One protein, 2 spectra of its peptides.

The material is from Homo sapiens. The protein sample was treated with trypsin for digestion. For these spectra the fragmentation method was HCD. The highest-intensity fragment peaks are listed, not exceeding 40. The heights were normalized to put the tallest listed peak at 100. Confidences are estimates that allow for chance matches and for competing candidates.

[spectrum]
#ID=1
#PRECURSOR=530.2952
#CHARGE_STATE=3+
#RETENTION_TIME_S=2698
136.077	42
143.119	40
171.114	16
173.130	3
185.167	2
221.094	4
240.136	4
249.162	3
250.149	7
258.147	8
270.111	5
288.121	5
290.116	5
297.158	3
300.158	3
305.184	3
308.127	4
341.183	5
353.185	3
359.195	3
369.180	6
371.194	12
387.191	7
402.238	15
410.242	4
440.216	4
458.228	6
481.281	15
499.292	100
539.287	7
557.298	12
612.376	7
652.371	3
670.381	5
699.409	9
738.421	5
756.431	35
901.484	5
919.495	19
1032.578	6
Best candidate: GLESAVIYGSLPPGTK (prob. 99%)
Peak annotations: 136.077 is imm(Y), 143.119 is a2, 171.114 is b2, 221.094 is internal-YG, 240.136 is internal-SAV-H2O, 250.149 is y5^2, 258.147 is internal-SAV, 270.111 is internal-ESA-H2O, 288.121 is internal-ESA, 290.116 is internal-YGS-H2O, 300.158 is b3, 305.184 is y3, 308.127 is internal-YGS, 353.185 is internal-PPGT, 359.195 is a4, 369.180 is b4-H2O, 387.191 is b4, 402.238 is y4, 440.216 is b5-H2O, 458.228 is b5, 481.281 is y5-H2O, 499.292 is y5, 539.287 is b6-H2O, 557.298 is b6, 612.376 is y6, 652.371 is b7-H2O, 670.381 is b7, 699.409 is y7, 738.421 is y8-H2O, 756.431 is y8, 901.484 is y9-H2O, 919.495 is y9, 1032.578 is y10

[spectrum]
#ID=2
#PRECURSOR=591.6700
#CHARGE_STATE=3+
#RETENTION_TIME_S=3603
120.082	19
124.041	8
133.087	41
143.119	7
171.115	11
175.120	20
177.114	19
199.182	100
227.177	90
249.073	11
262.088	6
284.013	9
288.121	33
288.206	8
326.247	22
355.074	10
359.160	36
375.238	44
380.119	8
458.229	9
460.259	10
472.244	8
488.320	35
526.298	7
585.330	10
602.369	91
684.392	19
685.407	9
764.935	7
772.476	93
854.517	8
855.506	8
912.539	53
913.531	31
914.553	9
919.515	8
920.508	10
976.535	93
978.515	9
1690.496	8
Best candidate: ILVATDAIGM(+15.99)GLNLSIR (prob. 90%)
Peak annotations: 143.119 is internal-VA-CO, 171.115 is internal-VA, 175.120 is y1, 199.182 is a2, 227.177 is b2, 262.088 is internal-GM(+15.99)G, 288.121 is internal-ATD, 288.206 is y2, 326.247 is b3, 359.160 is internal-ATDA, 375.238 is y3, 460.259 is y8^2, 488.320 is y4, 602.369 is y5, 684.392 is b7, 772.476 is y7, 855.506 is y8-CH4SO, 912.539 is y9-CH4SO, 919.515 is y8, 976.535 is y9

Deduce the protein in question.
ATP-dependent RNA helicase SUPV3L1, mitochondrial (SUPV3L1, Q8IYB8).

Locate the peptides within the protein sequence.
GLESAVIYGSLPPGTK (389-404), ILVATDAIGMGLNLSIR (420-436).

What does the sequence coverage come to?
Coverage: 33 of 786 residues, 4%.